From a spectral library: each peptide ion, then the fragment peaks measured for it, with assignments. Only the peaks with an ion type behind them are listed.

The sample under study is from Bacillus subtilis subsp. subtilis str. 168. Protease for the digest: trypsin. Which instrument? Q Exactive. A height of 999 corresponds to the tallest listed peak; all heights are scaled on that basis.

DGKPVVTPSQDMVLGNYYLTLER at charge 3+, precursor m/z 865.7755
1241.647, 999 y10+; 1128.561, 686 y9+; 596.341, 379 b6+; 428.178, 362 int. PSQD
697.388, 235 b7+; 631.375, 233 y5+; 1071.541, 224 y8+; 794.439, 217 b8+
175.118, 212 y1+; 518.292, 210 y4+; 296.195, 177 int. PVV; 104.053, 168 immonium M
197.127, 161 int. PV; 136.076, 137 immonium Y; 301.150, 133 b3+; 186.123, 126 int. GK
1255.596, 124 b12+; 1124.549, 114 b11+; 304.160, 82 y2+
Posterior probability: 99%